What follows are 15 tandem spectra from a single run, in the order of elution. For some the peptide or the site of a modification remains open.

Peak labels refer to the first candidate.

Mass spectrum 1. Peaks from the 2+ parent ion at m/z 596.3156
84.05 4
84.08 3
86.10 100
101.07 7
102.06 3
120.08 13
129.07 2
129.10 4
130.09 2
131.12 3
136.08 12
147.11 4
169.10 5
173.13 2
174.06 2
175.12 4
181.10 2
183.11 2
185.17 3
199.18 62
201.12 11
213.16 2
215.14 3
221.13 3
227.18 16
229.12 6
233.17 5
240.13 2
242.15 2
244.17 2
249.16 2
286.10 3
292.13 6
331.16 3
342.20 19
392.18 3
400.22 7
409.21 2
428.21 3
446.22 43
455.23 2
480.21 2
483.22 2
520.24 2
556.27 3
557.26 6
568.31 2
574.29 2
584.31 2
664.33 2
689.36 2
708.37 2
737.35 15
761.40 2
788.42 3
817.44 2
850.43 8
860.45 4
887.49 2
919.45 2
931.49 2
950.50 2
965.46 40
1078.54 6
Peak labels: y(1) +K 147.11, y(4) +PS[Formyl]S 446.22, y(5) +Q 574.29, y(6) +Y 737.35, y(7) +I 850.43, y(8) +D 965.46, y(9) +I 1078.54, b(2) +II 227.18, b(3) +D 342.20, y(1)-H2O 129.10, y(1)-NH3 130.09, y(3)-H2O 331.16, y(4)-H2O 428.21, y(5)-H2O 556.27, y(5)-NH3 557.26, a(2) 199.18, internal-ID-CO 201.12, internal-ID 229.12, internal-YQ 292.13, internal-DIY 392.18, internal-DIYQ 520.24, imm(Q-NH3) 84.05, imm(K-NH3) 84.08, imm(L/I) 86.10, imm(Q) 101.07, imm(Y) 136.08
Matches:
  IIDIYQPS[Formyl]SK (45%)
  IIDIYQPSS[Formyl]K (45%)
Localization is not certain.
Protein match: Small ribosomal subunit protein uS10 (rpsJ, P74226)
Organism: Synechocystis sp.
Precursor neutral mass: 1190.617 Da

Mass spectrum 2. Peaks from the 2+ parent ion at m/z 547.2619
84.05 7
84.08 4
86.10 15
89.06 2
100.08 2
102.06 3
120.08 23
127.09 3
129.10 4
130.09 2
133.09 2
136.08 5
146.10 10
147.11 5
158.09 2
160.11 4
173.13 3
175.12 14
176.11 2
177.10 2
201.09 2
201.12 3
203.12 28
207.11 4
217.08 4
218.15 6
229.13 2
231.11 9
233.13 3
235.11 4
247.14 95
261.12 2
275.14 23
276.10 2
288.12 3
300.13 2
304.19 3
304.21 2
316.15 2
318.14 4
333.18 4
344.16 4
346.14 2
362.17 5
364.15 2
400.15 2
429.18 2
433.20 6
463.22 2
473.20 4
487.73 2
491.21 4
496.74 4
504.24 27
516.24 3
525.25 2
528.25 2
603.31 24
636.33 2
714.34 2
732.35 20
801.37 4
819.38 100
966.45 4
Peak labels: y(1) +R 175.12, y(3) +EE 433.20, y(4) +A 504.24, y(5) +V 603.31, y(6) +E 732.35, y(7) +S 819.38, y(8) +F 966.45, b(2) +[Delta:H(2)C(2)]-TF 275.14, b(3) +S 362.17, b(4) +E 491.21, y(1)-NH3 158.09, y(6)-H2O 714.34, y(7)-H2O 801.37, b(3)-H2O 344.16, b(4)-H2O 473.20, a(1) 100.08, a(2) 247.14, a(4) 463.22, internal-AE 201.09, internal-FS-CO 207.11, internal-SE 217.08, internal-FS 235.11, internal-SEV 316.15, internal-FSE-H2O 346.14, internal-FSE 364.15, imm(E-H2O) 84.05, imm(E) 102.06, imm(F) 120.08
Matches:
  [Delta:H(2)C(2)]-TFSEVAEER (80%)
Precursor neutral mass: 1092.509 Da

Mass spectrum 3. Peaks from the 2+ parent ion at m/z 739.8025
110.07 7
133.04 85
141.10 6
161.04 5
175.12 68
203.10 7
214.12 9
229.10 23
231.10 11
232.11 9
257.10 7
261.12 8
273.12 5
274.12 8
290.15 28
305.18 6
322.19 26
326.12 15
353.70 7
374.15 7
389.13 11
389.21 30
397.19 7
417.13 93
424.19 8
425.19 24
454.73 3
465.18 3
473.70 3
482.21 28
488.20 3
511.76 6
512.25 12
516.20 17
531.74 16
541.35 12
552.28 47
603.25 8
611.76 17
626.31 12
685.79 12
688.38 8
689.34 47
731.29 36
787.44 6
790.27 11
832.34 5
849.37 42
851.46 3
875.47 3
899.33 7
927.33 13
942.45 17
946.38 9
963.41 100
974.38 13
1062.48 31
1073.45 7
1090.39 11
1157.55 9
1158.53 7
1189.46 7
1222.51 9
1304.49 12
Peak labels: no assignments
Matches: none found
Precursor neutral mass: 1477.590 Da

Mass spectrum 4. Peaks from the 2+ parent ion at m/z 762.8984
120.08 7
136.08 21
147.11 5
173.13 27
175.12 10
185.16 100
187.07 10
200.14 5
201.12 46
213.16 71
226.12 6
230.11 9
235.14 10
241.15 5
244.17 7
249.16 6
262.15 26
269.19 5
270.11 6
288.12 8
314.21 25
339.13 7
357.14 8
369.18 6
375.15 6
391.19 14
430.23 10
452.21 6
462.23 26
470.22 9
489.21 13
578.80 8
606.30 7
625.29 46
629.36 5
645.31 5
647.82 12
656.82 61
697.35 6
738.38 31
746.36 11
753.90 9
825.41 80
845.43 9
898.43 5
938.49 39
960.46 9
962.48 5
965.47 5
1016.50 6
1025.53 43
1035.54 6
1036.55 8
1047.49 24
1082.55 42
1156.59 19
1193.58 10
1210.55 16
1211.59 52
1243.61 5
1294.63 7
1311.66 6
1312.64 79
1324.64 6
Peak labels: y(1) +R 175.12, y(2) +S 262.15, y(3) +E 391.19, y(4) +A 462.23, y(5) +Y 625.29, y(6) +L 738.38, y(7) +S 825.41, y(8) +L 938.49, y(9) +S 1025.53, y(10) +G 1082.55, y(11) +Q[Deamidated] 1211.59, y(11) 2+ 606.30, y(12) +T 1312.64, y(12) 2+ 656.82, b(2) +LV 213.16, b(3) +T 314.21, y(11)-H2O 1193.58, y(12)-H2O 1294.63, y(12)-H2O 2+ 647.82, y(13)-H2O 2+ 697.35, a(2) 185.16, parent-H2O 2+ 753.90, internal-VT-CO 173.13, internal-Q[Deamidated]G 187.07, internal-VT 201.12, internal-TQ[Deamidated]G-H2O 270.11, internal-TQ[Deamidated]G 288.12, internal-TQ[Deamidated]GS 375.15, imm(Y) 136.08
Matches:
  LVTQ[Deamidated]GSLSLYAESR (99%)
Calculated monoisotopic mass: 1523.7831 Da
Precursor error: -0.6 ppm
Bond coverage: 12 of 13
Protein match: Slr0793 protein (slr0793, Q55934)
Organism: Synechocystis sp.
Precursor neutral mass: 1523.782 Da
Order taken from the database: L1-V2

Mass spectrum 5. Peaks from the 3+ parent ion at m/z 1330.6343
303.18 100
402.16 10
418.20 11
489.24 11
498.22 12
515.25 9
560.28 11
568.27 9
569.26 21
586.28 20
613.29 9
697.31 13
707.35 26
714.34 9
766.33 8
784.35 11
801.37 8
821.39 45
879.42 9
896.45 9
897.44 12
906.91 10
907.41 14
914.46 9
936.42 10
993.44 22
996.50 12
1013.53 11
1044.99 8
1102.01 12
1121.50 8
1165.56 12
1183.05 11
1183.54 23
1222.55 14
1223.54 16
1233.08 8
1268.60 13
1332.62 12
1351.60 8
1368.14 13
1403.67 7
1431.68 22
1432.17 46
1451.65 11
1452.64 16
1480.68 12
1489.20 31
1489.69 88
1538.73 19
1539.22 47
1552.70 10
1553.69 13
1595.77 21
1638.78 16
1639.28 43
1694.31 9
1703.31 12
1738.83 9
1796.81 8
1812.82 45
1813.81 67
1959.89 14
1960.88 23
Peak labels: y(2) +QR 303.18, y(3) +D 418.20, y(4) +A 489.24, y(5) +A 560.28, y(6) +F 707.35, y(7) +N 821.39, y(8) +N[Deamidated] 936.42, y(9) +G 993.44, y(10) +Q 1121.50, y(11) +T 1222.55, y(12) +Q[Deamidated] 1351.60, y(13) +T 1452.64, y(14) +T 1553.69, y(16) +PY 1813.81, y(16) 2+ 907.41, y(17) +F 1960.88, y(18) 2+ +K 1044.99, y(19) 2+ +N 1102.01, y(20) 2+ +Y 1183.54, y(21) 2+ +V 1233.08, y(22) 2+ +A 1268.60, y(23) 2+ +Q 1332.62, y(24) 2+ +A 1368.14, y(25) 2+ +A 1403.67, y(26) 2+ +G 1432.17, y(27) 2+ +N 1489.20, y(28) 2+ +V 1538.73, y(30) 2+ +SL 1638.78, b(5) 515.25, b(6) +A 586.28, b(7) +Q 714.34, b(8) +S 801.37, b(9) +L 914.46, b(10) +V 1013.53, y(16)-NH3 1796.81, y(27)-NH3 2+ 1480.68, y(31)-NH3 2+ 1694.31, b(5)-NH3 498.22, b(6)-H2O 568.27, b(6)-NH3 569.26, b(7)-NH3 697.31, b(8)-NH3 784.35, b(9)-H2O 896.45, b(9)-NH3 897.44, b(10)-NH3 996.50, internal-TDNA 402.16, y(27) 2+ iso1 1489.69, y(28) 2+ iso1 1539.22, y(30) 2+ iso1 1639.28
Matches:
  ALTDNAQSLVNGAAQAVYNKFPYTTQ[Deamidated]TQGN[Deamidated]NFAADQR (80%)
  ALTDNAQSLVNGAAQAVYN[Deamidated]KFPYTTQTQGN[Deamidated]NFAADQR (15%)
Localization is not certain.
Protein match: C-phycocyanin alpha subunit (cpcA, Q54715)
Organism: Synechocystis sp.
Precursor neutral mass: 3988.881 Da

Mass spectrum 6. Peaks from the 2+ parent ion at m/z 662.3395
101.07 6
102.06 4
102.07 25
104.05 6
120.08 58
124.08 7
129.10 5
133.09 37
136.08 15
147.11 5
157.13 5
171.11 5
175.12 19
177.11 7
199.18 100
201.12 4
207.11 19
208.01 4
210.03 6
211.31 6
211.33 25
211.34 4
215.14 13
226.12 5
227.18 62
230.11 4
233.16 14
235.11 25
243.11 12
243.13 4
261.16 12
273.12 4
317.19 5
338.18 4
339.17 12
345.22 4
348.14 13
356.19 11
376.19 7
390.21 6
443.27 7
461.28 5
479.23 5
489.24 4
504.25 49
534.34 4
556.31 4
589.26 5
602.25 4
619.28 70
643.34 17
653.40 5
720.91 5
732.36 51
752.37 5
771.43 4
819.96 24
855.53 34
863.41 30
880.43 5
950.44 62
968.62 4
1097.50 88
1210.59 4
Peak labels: y(1) +R 175.12, y(3) +SQ 390.21, y(4) +N 504.25, y(5) +N[Deamidated] 619.28, y(6) +L 732.36, y(7) +M 863.41, y(8) +S 950.44, y(9) +F 1097.50, y(10) +I 1210.59, b(2) +LI 227.18, b(4) +FS 461.28, y(5)-NH3 602.25, b(4)-H2O 443.27, a(2) 199.18, internal-FS-CO 207.11, internal-IF-CO 233.16, internal-FS 235.11, internal-IF 261.16, internal-IFSM 479.23, imm(Q) 101.07, imm(M) 104.05, imm(F) 120.08
Matches:
  LIFSMLN[Deamidated]NSQR (98%)
Calculated monoisotopic mass: 1322.6653 Da
Precursor error: -0.6 ppm
Bond coverage: 9 of 10
Protein match: Twitching motility protein (pilT, P74463)
Organism: Synechocystis sp.
Precursor neutral mass: 1322.664 Da
Order taken from the database: S9-Q10

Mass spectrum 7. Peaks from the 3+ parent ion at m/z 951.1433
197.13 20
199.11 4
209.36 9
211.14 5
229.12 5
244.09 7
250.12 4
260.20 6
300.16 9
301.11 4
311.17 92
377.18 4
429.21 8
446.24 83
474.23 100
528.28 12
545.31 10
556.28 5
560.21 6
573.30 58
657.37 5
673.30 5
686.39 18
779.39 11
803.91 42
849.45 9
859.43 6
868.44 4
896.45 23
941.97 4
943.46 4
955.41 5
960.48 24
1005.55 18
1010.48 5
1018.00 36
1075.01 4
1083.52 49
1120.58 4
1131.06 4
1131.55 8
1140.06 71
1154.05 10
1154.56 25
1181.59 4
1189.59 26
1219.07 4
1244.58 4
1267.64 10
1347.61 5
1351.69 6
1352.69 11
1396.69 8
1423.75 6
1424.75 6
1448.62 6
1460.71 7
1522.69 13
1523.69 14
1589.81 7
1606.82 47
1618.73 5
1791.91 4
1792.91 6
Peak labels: y(2) +LK 260.20, y(8) 849.45, y(9) +R 1005.55, y(10) +D 1120.58, y(11) +F 1267.64, y(12) +E 1396.69, y(14) +PL 1606.82, y(14) 2+ 803.91, y(16) +GQ 1791.91, y(16) 2+ 896.45, y(17) 2+ +Q 960.48, y(18) 2+ +D 1018.00, y(19) 2+ +M 1083.52, y(20) 2+ +L 1140.06, y(21) 2+ +V 1189.59, b(2) +[Delta:H(2)C(2)]-LG 197.13, b(3) +N 311.17, b(4) +Y 474.23, b(5) +V 573.30, b(6) +L 686.39, y(14)-NH3 1589.81, y(15)-NH3 2+ 859.43, y(19)-NH3 2+ 1075.01, y(20)-H2O 2+ 1131.06, y(20)-NH3 2+ 1131.55, b(5)-NH3 556.28, a(4) 446.24, a(5) 545.31, internal-PL 211.14, internal-DQ 244.09, internal-DQG 301.11, internal-NYV 377.18, y(16) iso1 1792.91
Matches:
  [Delta:H(2)C(2)]-LGNYVLMDQGQPLEFDRPGASNYLK (85%)
Calculated monoisotopic mass: 2850.4011 Da
Precursor error: +2.5 ppm
Bond coverage: 15 of 24
Protein match: Arginine biosynthesis bifunctional protein ArgJ (argJ, P74122)
Organism: Synechocystis sp.
Precursor neutral mass: 2850.408 Da
Order taken from the database: L1-G2, G10-Q11, P12-L13, P18-Y23, L24-K25

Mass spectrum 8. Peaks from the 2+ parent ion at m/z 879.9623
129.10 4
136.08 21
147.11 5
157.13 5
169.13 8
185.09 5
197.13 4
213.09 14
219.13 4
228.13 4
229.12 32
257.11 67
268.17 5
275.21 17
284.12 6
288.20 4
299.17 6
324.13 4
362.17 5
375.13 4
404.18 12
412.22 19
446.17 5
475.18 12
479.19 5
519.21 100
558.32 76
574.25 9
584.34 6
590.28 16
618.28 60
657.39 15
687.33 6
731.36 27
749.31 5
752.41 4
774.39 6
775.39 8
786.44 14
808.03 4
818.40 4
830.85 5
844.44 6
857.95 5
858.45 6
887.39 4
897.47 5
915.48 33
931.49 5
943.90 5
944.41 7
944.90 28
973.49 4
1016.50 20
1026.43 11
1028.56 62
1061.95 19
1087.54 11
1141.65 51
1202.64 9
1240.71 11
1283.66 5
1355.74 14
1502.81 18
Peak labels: y(1) +K 147.11, y(2) +K 275.21, y(5) +PAD 558.32, y(6) +V 657.39, y(7) +E 786.44, y(8) +E 915.48, y(9) +L 1028.56, y(10) +I 1141.65, y(11) +V 1240.71, y(12) +D 1355.74, y(13) +F 1502.81, b(2) +[Delta:H(2)C(2)]-TE 257.11, b(3) +F 404.18, b(4) +D 519.21, b(5) +V 618.28, b(6) +I 731.36, b(7) +L 844.44, b(8) +E 973.49, y(1)-H2O 129.10, y(8)-H2O 897.47, a(2) 229.12, a(5) 590.28, internal-VP-CO 169.13, internal-VP 197.13, internal-VPA 268.17, internal-PAD 284.12, internal-FDV 362.17, internal-PADK 412.22
Matches:
  [Delta:H(2)C(2)]-TEFDVILEEVPADKK (90%)
Calculated monoisotopic mass: 1757.9087 Da
Precursor error: +0.7 ppm
Bond coverage: 11 of 14
Protein match: Large ribosomal subunit protein bL12 (rplL, P23349)
Organism: Synechocystis sp.
Precursor neutral mass: 1757.910 Da
Order taken from the database: T1-E2, P11-D13

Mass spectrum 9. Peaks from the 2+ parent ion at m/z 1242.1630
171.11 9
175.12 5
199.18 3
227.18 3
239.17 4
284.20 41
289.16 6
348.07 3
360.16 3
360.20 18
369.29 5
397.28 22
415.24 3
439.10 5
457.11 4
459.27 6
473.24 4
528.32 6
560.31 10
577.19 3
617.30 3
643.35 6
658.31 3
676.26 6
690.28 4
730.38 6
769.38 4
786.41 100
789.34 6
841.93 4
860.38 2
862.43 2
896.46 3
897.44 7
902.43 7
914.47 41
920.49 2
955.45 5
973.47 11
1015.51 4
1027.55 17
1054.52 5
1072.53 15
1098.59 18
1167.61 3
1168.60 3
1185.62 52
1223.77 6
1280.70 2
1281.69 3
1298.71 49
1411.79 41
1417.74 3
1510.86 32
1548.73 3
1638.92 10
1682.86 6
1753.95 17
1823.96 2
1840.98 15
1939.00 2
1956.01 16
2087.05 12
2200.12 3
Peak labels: y(1) +R 175.12, y(2) +N 289.16, y(3) +A 360.20, y(4) +V 459.27, y(5) +T 560.31, y(7) +PE 786.41, y(8) +Q 914.47, y(9) +I 1027.55, y(10) +A 1098.59, y(13) +ILS 1411.79, y(14) +V 1510.86, y(15) +Q 1638.92, y(16) +N[Deamidated] 1753.95, y(17) +S 1840.98, y(18) +D 1956.01, y(19) +M 2087.05, y(20) +I 2200.12, b(2) +AV 171.11, b(3) +I 284.20, b(4) +I 397.28, b(5) +M 528.32, b(6) +D 643.35, b(7) +S 730.38, b(9) +N[Deamidated]Q 973.47, b(10) +V 1072.53, b(11) +I 1185.62, b(12) +L 1298.71, y(7)-NH3 769.38, y(8)-H2O 896.46, y(8)-NH3 897.44, y(17)-NH3 1823.96, b(9)-H2O 955.45, b(10)-H2O 1054.52, b(11)-H2O 1167.61, b(11)-NH3 1168.60, b(12)-H2O 1280.70, b(12)-NH3 1281.69, a(4) 369.29, internal-II-CO 199.18, internal-II 227.18, internal-IMD 360.16, internal-IIMD 473.24
Matches:
  AVIIMDSN[Deamidated]QVILSAIQPETVANR (98%)
Calculated monoisotopic mass: 2482.3101 Da
Precursor error: +0.5 ppm
Bond coverage: 20 of 22
Protein match: Putative regulatory protein ssl2874 (ssl2874, P74607)
Organism: Synechocystis sp.
Precursor neutral mass: 2482.311 Da
Order taken from the database: A1-V2, P17-E18

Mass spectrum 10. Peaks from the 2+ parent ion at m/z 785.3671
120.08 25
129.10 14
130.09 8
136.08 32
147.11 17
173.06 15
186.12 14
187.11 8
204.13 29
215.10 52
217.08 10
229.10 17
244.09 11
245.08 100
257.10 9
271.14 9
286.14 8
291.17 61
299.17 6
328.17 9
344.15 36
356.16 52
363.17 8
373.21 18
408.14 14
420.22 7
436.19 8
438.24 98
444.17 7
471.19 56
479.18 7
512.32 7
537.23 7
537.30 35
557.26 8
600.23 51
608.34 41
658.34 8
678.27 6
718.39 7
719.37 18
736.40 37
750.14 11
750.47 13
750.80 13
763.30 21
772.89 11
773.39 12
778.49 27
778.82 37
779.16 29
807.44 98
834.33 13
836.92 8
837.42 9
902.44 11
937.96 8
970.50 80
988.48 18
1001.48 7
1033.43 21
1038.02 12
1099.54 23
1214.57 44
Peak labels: y(1) +K 147.11, y(2) +G 204.13, y(3) +S 291.17, y(4) +F 438.24, y(5) +V 537.30, y(6) +A 608.34, y(7) +Q 736.40, y(8) +A 807.44, y(9) +Y 970.50, y(10) +E 1099.54, y(11) +D 1214.57, b(2) +C[Pyro-carbamidomethyl]I 257.10, b(3) +V 356.16, b(4) +D 471.19, b(5) +E 600.23, b(6) +Y 763.30, b(7) +A 834.33, b(9) +QA 1033.43, y(1)-H2O 129.10, y(1)-NH3 130.09, y(2)-H2O 186.12, y(2)-NH3 187.11, y(4)-H2O 420.22, y(7)-H2O 718.39, y(7)-NH3 719.37, a(2) 229.10, a(3) 328.17, internal-VD 215.10, internal-DE-CO 217.08, internal-DE 245.08, internal-AQA 271.14, internal-QAV 299.17, internal-VDE 344.15, internal-YAQ 363.17, internal-DEY 408.14, internal-DEYA 479.18, imm(F) 120.08, imm(Y) 136.08
Matches:
  C[Pyro-carbamidomethyl]IVDEYAQAVFSGK (75%)
Precursor neutral mass: 1568.720 Da

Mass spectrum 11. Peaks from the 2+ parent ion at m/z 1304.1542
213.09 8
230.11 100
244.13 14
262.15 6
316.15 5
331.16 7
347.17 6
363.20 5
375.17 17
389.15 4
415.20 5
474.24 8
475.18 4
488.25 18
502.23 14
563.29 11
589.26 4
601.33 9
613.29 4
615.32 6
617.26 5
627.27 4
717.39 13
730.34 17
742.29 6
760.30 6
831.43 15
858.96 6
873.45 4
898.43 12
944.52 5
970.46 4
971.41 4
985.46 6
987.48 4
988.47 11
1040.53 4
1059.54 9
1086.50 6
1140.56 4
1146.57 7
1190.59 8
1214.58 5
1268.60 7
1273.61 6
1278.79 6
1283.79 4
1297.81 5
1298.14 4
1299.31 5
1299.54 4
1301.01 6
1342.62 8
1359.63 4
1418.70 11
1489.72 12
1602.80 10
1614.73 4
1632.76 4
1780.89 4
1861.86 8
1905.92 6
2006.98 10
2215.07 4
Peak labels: y(2) +SR 262.15, y(3) +T 363.20, y(7) 717.39, y(8) +N 831.43, y(9) +I 944.52, y(10) +D 1059.54, y(11) +M 1190.59, y(13) +DL 1418.70, y(14) +A 1489.72, y(15) +L 1602.80, y(18) +SSE 1905.92, y(19) +T 2006.98, b(3) +[Delta:H(2)C(2)]-QGY 375.17, b(4) +L 488.25, b(5) +I 601.33, b(9)-H2O 987.48, a(3) 347.17
Matches:
  [Delta:H(2)C(2)]-QGYLITSSELADLMDINPSAVTSR (90%)
Calculated monoisotopic mass: 2606.2898 Da
Precursor error: +1.6 ppm
Bond coverage: 14 of 23
Protein match: Ssl1918 protein (ssl1918, P73031)
Organism: Synechocystis sp.
Precursor neutral mass: 2606.294 Da
Order taken from the database: Q1-Y3, S7-E9, D12-L13, P18-V21, S23-R24

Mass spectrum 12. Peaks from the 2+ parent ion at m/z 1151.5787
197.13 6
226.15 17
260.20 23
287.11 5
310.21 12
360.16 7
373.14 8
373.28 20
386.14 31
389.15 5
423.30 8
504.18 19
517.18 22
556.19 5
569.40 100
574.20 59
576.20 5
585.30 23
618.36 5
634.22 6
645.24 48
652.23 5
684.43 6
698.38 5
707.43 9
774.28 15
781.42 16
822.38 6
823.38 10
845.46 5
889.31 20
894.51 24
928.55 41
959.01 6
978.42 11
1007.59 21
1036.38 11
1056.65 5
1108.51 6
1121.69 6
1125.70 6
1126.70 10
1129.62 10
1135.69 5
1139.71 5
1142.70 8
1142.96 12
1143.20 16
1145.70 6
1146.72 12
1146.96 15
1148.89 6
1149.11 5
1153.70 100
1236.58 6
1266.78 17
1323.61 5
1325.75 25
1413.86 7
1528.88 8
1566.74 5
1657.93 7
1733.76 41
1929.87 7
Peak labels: y(2) +LK 260.20, y(3) +L 373.28, y(5) +PV 569.40, y(6) +D 684.43, y(8) +PF 928.55, y(9) +K 1056.65, y(10) +P 1153.70, y(11) +L 1266.78, y(12) +F 1413.86, y(12) 2+ 707.43, y(13) +D 1528.88, y(14) +E 1657.93, y(17) 2+ +MGA 959.01, b(3) +C[Pyro-carbamidomethyl]IE 386.14, b(4) +M 517.18, b(5) +G 574.20, b(6) +A 645.24, b(7) +E 774.28, b(8) +D 889.31, b(9) +F 1036.38, b(15) 1733.76, b(17) +PV 1929.87, y(10)-H2O 1135.69, b(5)-H2O 556.19, internal-PV 197.13, internal-PK 226.15, internal-PVL 310.21, internal-PFD 360.16, internal-GAED 373.14, internal-EMGA 389.15, internal-PVLL 423.30, internal-PKPFD 585.30
Matches:
  C[Pyro-carbamidomethyl]IEMGAEDFLPKPFDPVLLK (70%)
Precursor neutral mass: 2301.143 Da

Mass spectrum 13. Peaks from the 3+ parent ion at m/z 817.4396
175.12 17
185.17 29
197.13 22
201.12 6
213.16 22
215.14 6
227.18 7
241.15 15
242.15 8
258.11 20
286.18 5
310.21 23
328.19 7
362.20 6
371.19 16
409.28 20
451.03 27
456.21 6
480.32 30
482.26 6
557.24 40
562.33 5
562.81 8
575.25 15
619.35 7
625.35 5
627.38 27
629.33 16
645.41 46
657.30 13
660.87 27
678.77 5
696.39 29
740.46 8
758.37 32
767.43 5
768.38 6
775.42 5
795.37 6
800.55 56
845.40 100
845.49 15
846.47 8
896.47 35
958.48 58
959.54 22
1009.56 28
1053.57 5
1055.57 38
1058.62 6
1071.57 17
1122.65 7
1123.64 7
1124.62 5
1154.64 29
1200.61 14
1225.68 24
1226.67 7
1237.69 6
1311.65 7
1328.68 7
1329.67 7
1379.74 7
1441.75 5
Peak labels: y(3) +NTK 362.20, y(6) +N[Ammonia-loss]GI 629.33, y(7) +E 758.37, y(8) +S 845.40, y(9) +L 958.48, y(10) +L 1071.57, y(11) +E 1200.61, y(12) +Q 1328.68, y(13) +I 1441.75, b(2) +IV 213.16, b(3) +D 328.19, b(7) 696.39, b(8) +A 767.43, b(9) +E 896.47, b(10) +I 1009.56, b(11) +I 1122.65, b(13) +QE 1379.74, y(12)-NH3 1311.65, a(2) 185.17, internal-IQE 371.19, internal-PALAE 482.26, b(11) iso1 1123.64, y(12) iso1 1329.67
Matches:
  IVDSPALAEIIQELLSEN[Ammonia-loss]GINTK (70%)
Precursor neutral mass: 2449.297 Da

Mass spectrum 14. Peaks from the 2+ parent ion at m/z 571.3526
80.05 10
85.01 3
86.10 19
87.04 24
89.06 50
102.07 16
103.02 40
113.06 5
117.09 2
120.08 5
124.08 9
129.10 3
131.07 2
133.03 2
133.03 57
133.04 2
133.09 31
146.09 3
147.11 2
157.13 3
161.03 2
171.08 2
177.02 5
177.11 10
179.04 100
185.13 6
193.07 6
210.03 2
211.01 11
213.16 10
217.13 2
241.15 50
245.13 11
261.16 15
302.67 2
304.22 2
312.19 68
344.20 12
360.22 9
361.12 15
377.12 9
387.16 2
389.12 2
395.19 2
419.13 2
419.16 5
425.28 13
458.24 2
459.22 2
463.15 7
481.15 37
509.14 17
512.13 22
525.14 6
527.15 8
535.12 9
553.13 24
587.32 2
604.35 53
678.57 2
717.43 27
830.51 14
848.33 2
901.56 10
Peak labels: y(1) +K 147.11, y(2) +N 261.16, y(3) +V 360.22, y(5) +PF 604.35, y(5) 2+ 302.67, y(6) +L 717.43, y(7) +L 830.51, y(8) +A 901.56, b(2) +[Formyl]-LV 241.15, b(3) +A 312.19, b(4) +L 425.28, y(1)-H2O 129.10, y(5)-NH3 587.32, a(2) 213.16, internal-PFV 344.20, internal-PFVN 458.24, imm(L/I) 86.10, imm(F) 120.08
Matches:
  [Formyl]-LVALLPFVNK (90%)
Calculated monoisotopic mass: 1140.6907 Da
Precursor error: -0.0 ppm
Bond coverage: 7 of 9
Protein match: Small ribosomal subunit protein bS18 (rpsR, P48946)
Organism: Synechocystis sp.
Precursor neutral mass: 1140.691 Da
Order taken from the database: L1-V2, P6-F7

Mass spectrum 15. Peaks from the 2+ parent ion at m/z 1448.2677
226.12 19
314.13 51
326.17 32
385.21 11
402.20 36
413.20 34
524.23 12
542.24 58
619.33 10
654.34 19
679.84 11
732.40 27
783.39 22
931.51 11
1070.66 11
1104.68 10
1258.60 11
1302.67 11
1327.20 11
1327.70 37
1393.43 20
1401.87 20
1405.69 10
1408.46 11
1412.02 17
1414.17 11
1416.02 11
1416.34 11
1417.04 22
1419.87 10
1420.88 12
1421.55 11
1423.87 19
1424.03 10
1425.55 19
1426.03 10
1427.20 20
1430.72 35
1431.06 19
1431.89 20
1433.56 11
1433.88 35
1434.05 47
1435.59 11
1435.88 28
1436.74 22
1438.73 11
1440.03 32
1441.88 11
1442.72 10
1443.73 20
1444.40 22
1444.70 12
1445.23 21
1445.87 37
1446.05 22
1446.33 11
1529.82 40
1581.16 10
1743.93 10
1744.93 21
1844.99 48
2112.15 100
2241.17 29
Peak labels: y(5) 619.33, y(6) +L 732.40, y(8) +AQ 931.51, y(11) +ELE 1302.67, y(12) +Q 1430.72, y(13) +V 1529.82, y(15) +TL 1743.93, y(16) +T 1844.99, y(19) +PAV 2112.15, y(20) +E 2241.17, y(24) 2+ 1327.20, b(6) 654.34, b(7) +E 783.39, internal-PTD 314.13, internal-VEP 326.17, internal-PTDV 413.20, internal-PTDVE 542.24, y(24) 2+ iso1 1327.70, y(15) iso1 1744.93
Matches:
  IQPTDVEPAVTTLVQELEAQLTELEK selected as M+1 (90%)
Calculated monoisotopic mass: 2893.5172 Da
Bond coverage: 11 of 25
Protein match: oligopeptidase A (prlC, P74571)
Organism: Synechocystis sp.
Precursor neutral mass: 2894.521 Da (M+1 peak)
Order taken from the database: I1-Q2, P3-V6, P8-V10, T12-L13, E16-E18, A19-Q20, T22-K26

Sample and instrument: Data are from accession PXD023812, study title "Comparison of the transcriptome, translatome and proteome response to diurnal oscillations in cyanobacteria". Organism(s): Synechocystis sp. PCC 6803 substr. GT-I. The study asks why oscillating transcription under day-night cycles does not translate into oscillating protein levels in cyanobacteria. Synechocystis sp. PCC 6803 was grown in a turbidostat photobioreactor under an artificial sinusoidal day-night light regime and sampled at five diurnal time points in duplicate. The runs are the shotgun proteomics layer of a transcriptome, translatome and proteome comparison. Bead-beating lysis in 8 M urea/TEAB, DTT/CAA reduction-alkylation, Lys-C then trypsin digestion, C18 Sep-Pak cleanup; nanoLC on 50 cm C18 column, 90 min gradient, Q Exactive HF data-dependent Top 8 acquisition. The sample: strain: PCC 6803 substrain GT-I; material: cells; medium: BG-11; setting: turbidostat photobioreactor, artificial day-night light regime, 7% CO2. The protein sample was treated with trypsin for digestion. Data were collected with HCD fragmentation on Q Exactive HF.